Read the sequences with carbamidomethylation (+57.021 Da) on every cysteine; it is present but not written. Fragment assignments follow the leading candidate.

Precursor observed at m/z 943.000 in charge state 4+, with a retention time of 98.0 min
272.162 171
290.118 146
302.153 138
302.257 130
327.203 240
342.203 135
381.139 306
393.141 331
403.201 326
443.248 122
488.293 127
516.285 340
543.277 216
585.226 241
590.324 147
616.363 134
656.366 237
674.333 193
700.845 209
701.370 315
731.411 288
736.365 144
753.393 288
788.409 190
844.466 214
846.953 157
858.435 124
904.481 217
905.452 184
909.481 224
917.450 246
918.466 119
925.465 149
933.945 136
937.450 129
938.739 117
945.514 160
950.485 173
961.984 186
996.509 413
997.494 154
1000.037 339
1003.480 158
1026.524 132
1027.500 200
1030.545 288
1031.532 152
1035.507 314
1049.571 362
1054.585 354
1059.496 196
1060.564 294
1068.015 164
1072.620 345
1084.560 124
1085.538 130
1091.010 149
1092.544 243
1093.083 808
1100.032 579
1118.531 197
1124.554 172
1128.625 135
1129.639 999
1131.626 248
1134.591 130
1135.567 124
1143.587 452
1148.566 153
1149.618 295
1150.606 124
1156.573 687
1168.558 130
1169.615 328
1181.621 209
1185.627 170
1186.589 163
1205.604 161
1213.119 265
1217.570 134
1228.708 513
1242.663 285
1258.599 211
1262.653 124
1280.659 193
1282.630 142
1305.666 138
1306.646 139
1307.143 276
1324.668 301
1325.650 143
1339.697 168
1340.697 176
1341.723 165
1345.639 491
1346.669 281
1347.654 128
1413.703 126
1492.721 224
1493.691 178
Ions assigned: y6 = 731.411, y9 +DTL = 1060.564, y14²⁺ = 788.409, y17²⁺ +ARP = 950.485, y18²⁺ +V = 1000.037, y19²⁺ +V = 1049.571, y20²⁺ +S = 1093.083, y21²⁺ +L = 1149.618, y23²⁺ +DA = 1242.663, b3 +DIL = 342.203, b4 +T = 443.248, b9 = 1085.538, b9²⁺ = 543.277, b10 +T = 1186.589, b12²⁺ +VD = 700.845, b13²⁺ +A = 736.365, b24²⁺ = 1305.666, y20-NH3²⁺ = 1084.560, prec-NH3⁴⁺ = 938.739
Assignment: DILTQQKEETVDALSVVARPVEGMVDTLDELKAR [90%]
Mods: none; Theoretical neutral mass: 3767.9615 Da; Matched intensity: 20%; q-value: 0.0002; Protein: Haloacid dehalogenase-like hydrolase (Esi_0080_0016, D7G792); Position in protein: 214-247; Protein's organism: Ectocarpus siliculosus; Neutral mass: 3767.971 Da; Stretches of unproven order: D1-L3, Q5-E9, A18-P20, V21-M24, D26-L28, D29-R34

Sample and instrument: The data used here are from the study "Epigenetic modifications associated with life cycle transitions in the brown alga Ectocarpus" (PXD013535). The material is from Ectocarpus siliculosus. enzyme=trypsin. Data were collected with HCD fragmentation on Q Exactive HF-X.